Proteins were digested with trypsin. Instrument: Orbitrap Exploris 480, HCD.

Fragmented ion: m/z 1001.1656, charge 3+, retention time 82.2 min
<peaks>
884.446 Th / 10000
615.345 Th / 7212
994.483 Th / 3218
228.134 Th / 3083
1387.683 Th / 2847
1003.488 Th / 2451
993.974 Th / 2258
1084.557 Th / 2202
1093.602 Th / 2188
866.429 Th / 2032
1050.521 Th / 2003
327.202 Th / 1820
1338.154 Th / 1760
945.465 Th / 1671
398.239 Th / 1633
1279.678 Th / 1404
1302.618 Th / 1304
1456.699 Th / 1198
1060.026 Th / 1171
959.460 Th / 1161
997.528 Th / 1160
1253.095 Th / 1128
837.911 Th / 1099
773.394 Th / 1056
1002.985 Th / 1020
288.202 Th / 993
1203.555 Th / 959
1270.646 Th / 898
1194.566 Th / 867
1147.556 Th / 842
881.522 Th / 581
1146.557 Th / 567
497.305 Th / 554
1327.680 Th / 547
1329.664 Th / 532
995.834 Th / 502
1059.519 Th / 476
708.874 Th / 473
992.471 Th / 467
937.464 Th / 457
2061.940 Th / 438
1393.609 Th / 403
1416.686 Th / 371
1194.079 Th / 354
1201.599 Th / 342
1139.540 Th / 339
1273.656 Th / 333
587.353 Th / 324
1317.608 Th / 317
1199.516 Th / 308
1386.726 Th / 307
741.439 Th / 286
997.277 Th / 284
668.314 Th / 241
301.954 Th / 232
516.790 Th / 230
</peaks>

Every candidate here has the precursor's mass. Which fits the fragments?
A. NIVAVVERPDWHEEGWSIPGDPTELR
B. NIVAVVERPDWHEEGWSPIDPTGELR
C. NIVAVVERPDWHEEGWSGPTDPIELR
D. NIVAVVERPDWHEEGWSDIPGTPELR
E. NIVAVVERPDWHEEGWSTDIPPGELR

It's A: NIVAVVERPDWHEEGWSIPGDPTELR.

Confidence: near certain, 99%
Fragment ions: {"b2": 228.13, "y2": 288.20, "b3": 327.20, "b4": 398.24, "b5": 497.31, "y5": 615.35, "b12(2+)": 708.87, "b13(2+)": 773.39, "b14(2+)": 837.91, "b15(2+)": 866.43, "b8": 881.52, "y8": 884.45, "b16(2+)": 959.46, "b17-H2O(2+)": 993.97, "b17-NH3(2+)": 994.48, "y9": 997.53, "b17(2+)": 1002.99, "b18-H2O(2+)": 1050.52, "b18(2+)": 1059.52, "b18(2+) isotope": 1060.03, "y10": 1084.56, "b10": 1093.60, "b21(2+)": 1194.08, "y20-H2O(2+)": 1194.57, "y20(2+)": 1203.56, "y21(2+)": 1253.10, "y11": 1270.65, "b11": 1279.68, "y22(2+)": 1302.62, "y12": 1327.68, "y23(2+)": 1338.15, "y24(2+)": 1387.68, "y13": 1456.70}